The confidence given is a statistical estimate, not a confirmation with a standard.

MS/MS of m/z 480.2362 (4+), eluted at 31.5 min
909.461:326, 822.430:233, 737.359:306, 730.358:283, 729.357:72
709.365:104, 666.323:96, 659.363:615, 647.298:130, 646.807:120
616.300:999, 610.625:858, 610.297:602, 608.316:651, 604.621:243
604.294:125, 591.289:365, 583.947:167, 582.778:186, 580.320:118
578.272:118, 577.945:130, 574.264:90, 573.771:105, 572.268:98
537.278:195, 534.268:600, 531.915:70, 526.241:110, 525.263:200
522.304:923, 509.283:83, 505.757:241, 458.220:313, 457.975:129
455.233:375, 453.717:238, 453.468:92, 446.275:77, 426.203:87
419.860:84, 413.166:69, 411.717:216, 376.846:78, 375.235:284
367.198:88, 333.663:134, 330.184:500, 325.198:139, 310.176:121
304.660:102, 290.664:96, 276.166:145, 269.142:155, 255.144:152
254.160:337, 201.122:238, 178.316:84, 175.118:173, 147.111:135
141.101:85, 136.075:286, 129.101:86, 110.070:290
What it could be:
  APRPGEENGTSYHFVTR	confident, 99%
PTMs: none
Formula: C83H124N26O27
Calculated mass: 1916.9129 Da
Precursor mass error: +1.4 ppm
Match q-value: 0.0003
Observed mass: 1916.916 Da
Order not fixed by the main ion series: P4-E6
What each peak is:
- 110.070: imm(H)
- 136.075: imm(Y)
- 141.101: a2
- 175.118: y1
- 201.122: int(VT)
- 254.160: int(PR)
- 276.166: y2
- 304.660: b6^2+
- 325.198: b3
- 330.184: y5^2+
- 375.235: y3
- 411.717: y6^2+
- 413.166: int(PGEE)
- 426.203: b8^2+
- 455.233: y7^2+
- 505.757: y8^2+
- 522.304: y4
- 525.263: y9-H2O^2+
- 531.915: y14^3+
- 534.268: y9^2+
- 537.278: int(PRPGE)
- 580.320: a6
- 582.778: y10-NH3^2+
- 583.947: y15^3+
- 591.289: y10^2+
- 608.316: b6
- 616.300: y16^3+
- 646.807: y11-H2O^2+
- 647.298: y11-NH3^2+
- 659.363: y5
- 666.323: int(PRPGEE)
- 709.365: a7
- 737.359: b7
- 822.430: y6
- 909.461: y7

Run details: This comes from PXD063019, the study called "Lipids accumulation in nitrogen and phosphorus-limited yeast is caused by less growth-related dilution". The study covers Yarrowia lipolytica and Rhodotorula toruloides. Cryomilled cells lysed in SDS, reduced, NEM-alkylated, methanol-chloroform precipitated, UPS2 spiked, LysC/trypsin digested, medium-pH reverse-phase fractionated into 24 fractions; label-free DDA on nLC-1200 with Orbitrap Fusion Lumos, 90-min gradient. Sample conditions: strain: IFO0880; material: cells; method: label-free data-dependent acquisition, Orbitrap Fusion Lumos. Digestion protease: trypsin. Fragmentation = HCD.